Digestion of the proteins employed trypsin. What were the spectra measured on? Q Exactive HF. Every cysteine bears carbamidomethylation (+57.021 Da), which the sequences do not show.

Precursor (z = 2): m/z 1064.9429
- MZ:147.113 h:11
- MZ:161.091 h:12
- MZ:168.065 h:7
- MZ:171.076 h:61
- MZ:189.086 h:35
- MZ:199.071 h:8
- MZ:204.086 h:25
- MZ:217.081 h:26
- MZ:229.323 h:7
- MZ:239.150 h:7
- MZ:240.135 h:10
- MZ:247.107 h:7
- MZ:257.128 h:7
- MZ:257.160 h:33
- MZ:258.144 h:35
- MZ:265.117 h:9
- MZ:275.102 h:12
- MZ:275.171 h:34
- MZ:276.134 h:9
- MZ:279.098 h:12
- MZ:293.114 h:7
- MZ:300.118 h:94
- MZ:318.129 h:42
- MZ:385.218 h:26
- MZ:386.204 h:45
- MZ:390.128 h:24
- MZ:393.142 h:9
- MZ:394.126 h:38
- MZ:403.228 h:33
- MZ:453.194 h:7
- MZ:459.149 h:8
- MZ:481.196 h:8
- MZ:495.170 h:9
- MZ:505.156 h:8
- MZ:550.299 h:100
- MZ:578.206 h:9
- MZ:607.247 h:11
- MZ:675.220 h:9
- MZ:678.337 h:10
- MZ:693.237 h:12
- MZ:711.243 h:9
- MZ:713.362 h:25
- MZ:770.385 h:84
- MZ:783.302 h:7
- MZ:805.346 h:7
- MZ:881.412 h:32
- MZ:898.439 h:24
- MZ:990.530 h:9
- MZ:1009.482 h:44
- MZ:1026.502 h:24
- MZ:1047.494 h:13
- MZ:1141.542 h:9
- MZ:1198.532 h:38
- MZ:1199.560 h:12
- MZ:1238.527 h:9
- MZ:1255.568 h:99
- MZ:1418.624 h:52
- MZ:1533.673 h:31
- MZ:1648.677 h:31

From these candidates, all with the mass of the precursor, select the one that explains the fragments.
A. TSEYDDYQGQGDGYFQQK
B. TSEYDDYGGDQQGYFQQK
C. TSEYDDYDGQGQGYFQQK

B, i.e. TSEYDDYGGDQQGYFQQK. Match counts for b and y ions: 14 for A, 18 for B and 15 for C.

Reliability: 99%
Fragment ions: {"y1": 147.11, "y2": 275.17, "y3": 403.23, "y4": 550.30, "y5": 713.36, "y6": 770.39, "y7": 898.44, "y8": 1026.50, "y9": 1141.54, "y10": 1198.53, "y11": 1255.57, "y12": 1418.62, "y13": 1533.67, "y14": 1648.68, "b2": 189.09, "b3": 318.13, "b4": 481.20, "b6": 711.24, "y2-H2O": 257.16, "y2-NH3": 258.14, "y3-H2O": 385.22, "y3-NH3": 386.20, "y7-NH3": 881.41, "y8-NH3": 1009.48, "y11-NH3": 1238.53, "b2-H2O": 171.08, "b3-H2O": 300.12, "b5-H2O": 578.21, "b6-H2O": 693.24, "a2": 161.09, "a4": 453.19, "int SE-H2O": 199.07, "int SE": 217.08, "int EY-CO": 265.12, "int EY-H2O": 275.10, "int FQ": 276.13, "int YD": 279.10, "int EY": 293.11, "int DYGG": 393.14, "int YDD": 394.13, "int SEYD": 495.17}